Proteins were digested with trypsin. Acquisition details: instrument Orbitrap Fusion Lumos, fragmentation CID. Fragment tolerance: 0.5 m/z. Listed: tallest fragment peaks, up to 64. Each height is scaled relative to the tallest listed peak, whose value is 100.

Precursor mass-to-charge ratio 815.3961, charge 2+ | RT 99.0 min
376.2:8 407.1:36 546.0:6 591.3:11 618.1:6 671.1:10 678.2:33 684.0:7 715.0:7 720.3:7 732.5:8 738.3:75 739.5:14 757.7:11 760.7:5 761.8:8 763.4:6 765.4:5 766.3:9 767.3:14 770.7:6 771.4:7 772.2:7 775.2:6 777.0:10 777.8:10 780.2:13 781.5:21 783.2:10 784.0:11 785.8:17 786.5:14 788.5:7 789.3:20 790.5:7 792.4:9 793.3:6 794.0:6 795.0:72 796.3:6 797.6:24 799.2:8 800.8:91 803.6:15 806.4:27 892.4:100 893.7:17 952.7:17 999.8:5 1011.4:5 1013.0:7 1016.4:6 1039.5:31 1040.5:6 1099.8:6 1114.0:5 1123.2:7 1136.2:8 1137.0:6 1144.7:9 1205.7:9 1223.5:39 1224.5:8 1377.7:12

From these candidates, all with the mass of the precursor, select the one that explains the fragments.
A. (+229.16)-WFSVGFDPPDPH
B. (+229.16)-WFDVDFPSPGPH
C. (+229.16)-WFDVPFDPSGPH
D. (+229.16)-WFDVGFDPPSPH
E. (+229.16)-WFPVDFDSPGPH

B = (+229.16)-WFDVDFPSPGPH. Matched b and y ions stand at 2 for A, 11 for B, 5 for C, 5 for D and 4 for E.

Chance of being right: 98%
What each peak is: y4 (407.1) | y6 (591.3) | b3 (678.2) | y7-H2O (720.3) | y7 (738.3) | prec-H2O^2 (806.4) | b5 (892.4) | a6 (1011.4) | b6 (1039.5) | b6 iso1 (1040.5) | b8 (1223.5) | b8 iso1 (1224.5) | b10 (1377.7)